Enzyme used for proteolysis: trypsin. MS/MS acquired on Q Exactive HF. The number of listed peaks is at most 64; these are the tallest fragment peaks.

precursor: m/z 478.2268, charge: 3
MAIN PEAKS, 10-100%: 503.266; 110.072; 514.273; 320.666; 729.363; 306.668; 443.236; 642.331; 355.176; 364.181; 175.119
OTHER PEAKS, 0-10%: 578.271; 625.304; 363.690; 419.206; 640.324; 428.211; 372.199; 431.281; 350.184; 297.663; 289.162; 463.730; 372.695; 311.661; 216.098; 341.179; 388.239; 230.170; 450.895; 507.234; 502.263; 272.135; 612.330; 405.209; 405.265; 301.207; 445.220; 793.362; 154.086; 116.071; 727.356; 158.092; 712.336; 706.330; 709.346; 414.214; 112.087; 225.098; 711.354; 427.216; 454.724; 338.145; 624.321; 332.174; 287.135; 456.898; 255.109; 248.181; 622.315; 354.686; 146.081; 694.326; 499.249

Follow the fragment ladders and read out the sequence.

The neutral mass calculated from the precursor m/z 478.2268 and charge 3+ is 1431.659 Da.

y series, reading in from the C-terminus, initial value water plus a proton (19.018):
y1 175.119: +156.101 = R
y2 289.162: +114.043 = N
y4 507.234: +218.072 = maybe A + M(+15.99), or M + S; order not shown
y5 578.271: +71.037 = A
y6 706.330: +128.059 = Q
y7 793.362: +87.032 = S
Going from the last y ion to the whole peptide (MH+): 639.30 = residues not identified by this step

b series, reading in from the N-terminus, initial value a proton (1.007):
b1 301.207: +300.200 = A with the terminal +229.16
b2 388.239: +87.032 = S
b3 503.266: +115.027 = D
b4 640.324: +137.058 = H
b5 727.356: +87.032 = S

What the steps support is [+229.1629]-ASDHSQA<218.072>NR; they leave the rest open.

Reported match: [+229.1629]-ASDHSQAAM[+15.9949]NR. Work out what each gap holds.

218.072 Da is AM[+15.9949], whose residues add up to 218.073.
The whole peptide comes to 1431.673 Da, against 1431.659 measured.

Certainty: 0.99
Fragment matches: b3 at 503.266, imm H at 110.072, y5-CH4SO at 514.273, b4 2+ at 320.666, y7-CH4SO at 729.363, y4-CH4SO at 443.236, y6-CH4SO at 642.331, b5-H2O 2+ at 355.176, b5 2+ at 364.181, y1 at 175.119, y5 at 578.271, b6-H2O 2+ at 419.206, b4 at 640.324, b6 2+ at 428.211, y3-CH4SO at 372.199, y2 at 289.162, b7 2+ at 463.730, b4-H2O 2+ at 311.661, internal SQ at 216.098, b2 at 388.239, intact tag at 230.170, y4 at 507.234, y2-NH3 at 272.135, a4 at 612.330, b1 at 301.207, y7 at 793.362, b5 at 727.356, y1-NH3 at 158.092, y6 at 706.330, b5-H2O at 709.346, imm R-NH3 at 112.087, internal HS at 225.098, b7-H2O 2+ at 454.724, internal SQA at 287.135, p-CH4SO 3+ at 456.898, b4-H2O at 622.315, b8 2+ at 499.249